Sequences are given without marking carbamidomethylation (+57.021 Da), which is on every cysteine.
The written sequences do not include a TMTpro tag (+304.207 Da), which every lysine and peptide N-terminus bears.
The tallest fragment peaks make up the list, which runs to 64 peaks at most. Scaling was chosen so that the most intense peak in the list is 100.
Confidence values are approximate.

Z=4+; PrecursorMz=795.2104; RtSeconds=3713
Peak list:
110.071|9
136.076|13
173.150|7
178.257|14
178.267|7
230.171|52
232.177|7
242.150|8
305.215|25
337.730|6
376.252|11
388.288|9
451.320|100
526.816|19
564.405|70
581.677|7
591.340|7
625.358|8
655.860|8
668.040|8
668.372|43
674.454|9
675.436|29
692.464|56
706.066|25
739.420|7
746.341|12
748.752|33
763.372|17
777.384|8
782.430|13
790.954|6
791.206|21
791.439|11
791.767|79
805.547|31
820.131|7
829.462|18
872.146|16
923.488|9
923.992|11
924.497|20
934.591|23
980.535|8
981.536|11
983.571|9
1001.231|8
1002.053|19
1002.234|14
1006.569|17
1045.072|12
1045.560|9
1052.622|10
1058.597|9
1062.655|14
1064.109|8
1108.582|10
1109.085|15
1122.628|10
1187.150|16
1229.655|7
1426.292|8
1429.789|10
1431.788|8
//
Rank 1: AQ(deam)KDEEKMEIQEIQLK
Estimated probability: 0.95
Molecular formula: C115[13C]28H241N25[15N]8O43S
Calculated monoisotopic mass: 3176.8109 Da
Precursor error: +0.5 ppm
Explained intensity: 65%
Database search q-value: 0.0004
Protein match: Tropomyosin alpha-1 chain (Tpm1, P58771)
Measured neutral mass: 3176.812 Da
Order taken from the database: Q2-D4
Assigned peaks:
451.320  y1
791.767  b12³⁺
564.405  y2
692.464  y3
668.372  b9³⁺
748.752  b11³⁺
805.547  y4
675.436  y3-NH3
305.215  intact tag
706.066  b10³⁺
934.591  y5
791.206  prec-NH3⁴⁺ 13C
1002.053  b9²⁺
526.816  b4²⁺
829.462  b13³⁺
872.146  b14³⁺
1187.150  b12²⁺
1062.655  y6
376.252  b1
1052.622  b4
1122.628  b11²⁺
674.454  y3-H2O
1058.597  b10²⁺
242.150  int(IQ)
655.860  b6²⁺
625.358  b8³⁺
581.677  b7³⁺
591.340  b5²⁺
790.954  prec-NH3⁴⁺

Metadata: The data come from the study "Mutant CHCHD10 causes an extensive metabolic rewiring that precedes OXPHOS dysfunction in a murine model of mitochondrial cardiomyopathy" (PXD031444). The specimen is from Mus musculus. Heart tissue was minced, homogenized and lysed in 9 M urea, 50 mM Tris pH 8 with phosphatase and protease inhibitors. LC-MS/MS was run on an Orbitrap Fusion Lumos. The sample: material: heart. For digestion, trypsin was used. Spectra were recorded on Orbitrap Fusion Lumos using HCD fragmentation.